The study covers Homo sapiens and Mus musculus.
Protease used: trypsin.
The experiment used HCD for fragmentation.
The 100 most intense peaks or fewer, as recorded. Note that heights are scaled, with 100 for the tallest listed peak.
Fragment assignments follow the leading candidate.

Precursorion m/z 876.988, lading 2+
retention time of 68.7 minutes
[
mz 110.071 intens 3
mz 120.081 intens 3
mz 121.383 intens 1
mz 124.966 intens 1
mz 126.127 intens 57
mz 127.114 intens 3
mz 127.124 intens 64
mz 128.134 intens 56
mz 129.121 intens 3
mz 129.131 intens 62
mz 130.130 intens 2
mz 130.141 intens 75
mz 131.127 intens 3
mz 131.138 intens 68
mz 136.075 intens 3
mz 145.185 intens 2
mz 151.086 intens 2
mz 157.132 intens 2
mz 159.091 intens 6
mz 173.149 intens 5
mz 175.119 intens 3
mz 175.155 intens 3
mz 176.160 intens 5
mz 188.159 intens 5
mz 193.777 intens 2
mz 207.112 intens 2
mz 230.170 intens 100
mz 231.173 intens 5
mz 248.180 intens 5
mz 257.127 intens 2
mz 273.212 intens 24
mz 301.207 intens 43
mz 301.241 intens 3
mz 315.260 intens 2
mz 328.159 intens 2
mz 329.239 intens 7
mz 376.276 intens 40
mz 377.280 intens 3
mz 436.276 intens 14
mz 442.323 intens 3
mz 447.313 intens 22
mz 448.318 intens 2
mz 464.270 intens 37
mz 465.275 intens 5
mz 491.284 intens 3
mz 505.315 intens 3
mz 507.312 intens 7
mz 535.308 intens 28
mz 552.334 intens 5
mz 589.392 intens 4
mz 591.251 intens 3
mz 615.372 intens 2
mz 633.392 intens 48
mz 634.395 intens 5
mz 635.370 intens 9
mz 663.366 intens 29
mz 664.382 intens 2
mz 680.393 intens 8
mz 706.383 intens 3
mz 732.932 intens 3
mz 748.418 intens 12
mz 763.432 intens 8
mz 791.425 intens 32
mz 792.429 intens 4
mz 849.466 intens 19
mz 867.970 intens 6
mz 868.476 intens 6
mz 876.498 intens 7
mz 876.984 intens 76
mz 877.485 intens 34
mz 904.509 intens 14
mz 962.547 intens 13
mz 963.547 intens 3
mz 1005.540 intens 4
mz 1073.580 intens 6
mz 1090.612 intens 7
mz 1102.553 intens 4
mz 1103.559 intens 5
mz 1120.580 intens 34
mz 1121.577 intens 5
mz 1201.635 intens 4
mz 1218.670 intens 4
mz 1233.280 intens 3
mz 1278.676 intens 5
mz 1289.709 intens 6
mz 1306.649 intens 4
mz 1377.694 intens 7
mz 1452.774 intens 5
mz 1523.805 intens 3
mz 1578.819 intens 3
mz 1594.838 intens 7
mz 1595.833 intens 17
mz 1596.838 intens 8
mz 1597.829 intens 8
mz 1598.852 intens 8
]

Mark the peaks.
reporter ion = 126.127; reporter ion = 127.124; reporter ion = 128.134; reporter ion = 129.131; reporter ion = 130.130; reporter ion = 130.141; reporter ion = 131.138; immonium Y = 136.075; immonium W = 159.091; intact tag = 230.170; intact tag isotope = 231.173; int QQ = 257.127; a1 = 273.212; b1 = 301.207; int AQQ = 328.159; y1 = 376.276; y1 isotope = 377.280; a2 = 436.276; y2 = 447.313; y2 isotope = 448.318; b2 = 464.270; b2 isotope = 465.275; a3 = 507.312; b3 = 535.308; y3 = 633.392; y3 isotope = 634.395; a4 = 635.370; b4 = 663.366; y4 = 748.418; a5 = 763.432; b5 = 791.425; b5 isotope = 792.429; y5 = 849.466; precursor++ = 876.984; precursor++ isotope = 877.485; b6 = 904.509; y6 = 962.547; y6 isotope = 963.547; y7-NH3 = 1073.580; y7 = 1090.612; b8-NH3 = 1103.559; b8 = 1120.580; b8 isotope = 1121.577; y8-NH3 = 1201.635; y8 = 1218.670; y9 = 1289.709; b10 = 1377.694; y10 = 1452.774

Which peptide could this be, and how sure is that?
(+229.16)-AYAQQLTDWAK(+229.16)
Confidence in the match: firm, 99%